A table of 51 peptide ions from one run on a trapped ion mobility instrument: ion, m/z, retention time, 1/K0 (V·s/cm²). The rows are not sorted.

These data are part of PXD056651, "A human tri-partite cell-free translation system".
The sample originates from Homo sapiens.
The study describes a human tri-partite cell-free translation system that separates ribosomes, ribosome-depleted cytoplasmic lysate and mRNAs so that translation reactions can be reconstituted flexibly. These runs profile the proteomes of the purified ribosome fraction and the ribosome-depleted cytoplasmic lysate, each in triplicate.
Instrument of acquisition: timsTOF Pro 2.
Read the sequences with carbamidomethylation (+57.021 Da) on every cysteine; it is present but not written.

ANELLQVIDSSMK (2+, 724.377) RT 90.1 min; 1/K0 = 1.002
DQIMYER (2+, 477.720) RT 28.7 min; 1/K0 = 0.806
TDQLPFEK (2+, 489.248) RT 46.8 min; 1/K0 = 0.804
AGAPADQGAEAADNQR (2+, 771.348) RT 14.3 min; 1/K0 = 0.966
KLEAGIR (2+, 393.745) RT 14.2 min; 1/K0 = 0.743
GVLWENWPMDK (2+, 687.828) RT 86.9 min; 1/K0 = 0.959
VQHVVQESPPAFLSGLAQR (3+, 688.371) RT 75.0 min; 1/K0 = 0.878
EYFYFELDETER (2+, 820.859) RT 84.8 min; 1/K0 = 1.054
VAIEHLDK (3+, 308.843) RT 22.2 min; 1/K0 = 0.682
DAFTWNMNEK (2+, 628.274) RT 63.2 min; 1/K0 = 0.912
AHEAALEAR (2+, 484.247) RT 10.7 min; 1/K0 = 0.804
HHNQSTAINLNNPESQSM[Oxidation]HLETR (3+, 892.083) RT 32.4 min; 1/K0 = 1.011
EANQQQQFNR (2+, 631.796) RT 12.3 min; 1/K0 = 0.889
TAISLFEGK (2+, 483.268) RT 60.9 min; 1/K0 = 0.784
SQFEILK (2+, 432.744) RT 52.3 min; 1/K0 = 0.819
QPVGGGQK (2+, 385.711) RT 8.4 min; 1/K0 = 0.711
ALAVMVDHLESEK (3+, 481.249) RT 56.1 min; 1/K0 = 0.806
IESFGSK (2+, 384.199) RT 19.2 min; 1/K0 = 0.714
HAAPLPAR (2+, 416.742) RT 13.6 min; 1/K0 = 0.793
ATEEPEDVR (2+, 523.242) RT 15.5 min; 1/K0 = 0.848
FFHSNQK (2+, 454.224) RT 10.1 min; 1/K0 = 0.794
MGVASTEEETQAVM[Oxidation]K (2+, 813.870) RT 35.2 min; 1/K0 = 1.030
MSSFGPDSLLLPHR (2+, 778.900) RT 76.4 min; 1/K0 = 1.041
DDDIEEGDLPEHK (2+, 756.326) RT 33.2 min; 1/K0 = 0.989
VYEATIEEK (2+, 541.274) RT 28.0 min; 1/K0 = 0.884
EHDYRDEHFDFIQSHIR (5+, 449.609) RT 51.2 min; 1/K0 = 0.759
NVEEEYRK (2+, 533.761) RT 10.3 min; 1/K0 = 0.838
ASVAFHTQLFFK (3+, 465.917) RT 70.8 min; 1/K0 = 0.794
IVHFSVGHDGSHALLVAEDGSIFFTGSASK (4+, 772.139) RT 83.8 min; 1/K0 = 1.038
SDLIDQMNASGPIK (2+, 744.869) RT 66.1 min; 1/K0 = 0.997
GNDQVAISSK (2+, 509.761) RT 16.8 min; 1/K0 = 0.821
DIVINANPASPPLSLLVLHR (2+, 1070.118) RT 104.0 min; 1/K0 = 1.306
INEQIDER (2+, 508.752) RT 19.8 min; 1/K0 = 0.822
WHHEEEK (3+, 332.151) RT 6.0 min; 1/K0 = 0.669
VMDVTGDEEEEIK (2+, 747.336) RT 45.7 min; 1/K0 = 0.996
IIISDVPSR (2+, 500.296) RT 48.5 min; 1/K0 = 0.839
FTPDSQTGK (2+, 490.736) RT 13.7 min; 1/K0 = 0.797
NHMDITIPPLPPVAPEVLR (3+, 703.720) RT 103.4 min; 1/K0 = 0.865
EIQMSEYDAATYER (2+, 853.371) RT 53.6 min; 1/K0 = 1.040
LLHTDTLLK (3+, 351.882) RT 43.9 min; 1/K0 = 0.718
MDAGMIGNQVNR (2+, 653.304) RT 41.6 min; 1/K0 = 0.917
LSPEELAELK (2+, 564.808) RT 67.2 min; 1/K0 = 0.877
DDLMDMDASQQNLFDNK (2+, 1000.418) RT 80.6 min; 1/K0 = 1.240
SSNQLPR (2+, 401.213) RT 13.1 min; 1/K0 = 0.743
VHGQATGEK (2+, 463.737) RT 1.0 min; 1/K0 = 0.753
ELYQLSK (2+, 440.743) RT 35.5 min; 1/K0 = 0.768
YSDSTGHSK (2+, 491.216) RT 3.7 min; 1/K0 = 0.813
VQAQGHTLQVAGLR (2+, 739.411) RT 40.0 min; 1/K0 = 1.053
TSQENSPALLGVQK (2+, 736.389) RT 45.3 min; 1/K0 = 0.980
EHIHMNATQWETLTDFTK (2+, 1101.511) RT 73.2 min; 1/K0 = 1.199
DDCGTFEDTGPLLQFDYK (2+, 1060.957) RT 93.9 min; 1/K0 = 1.181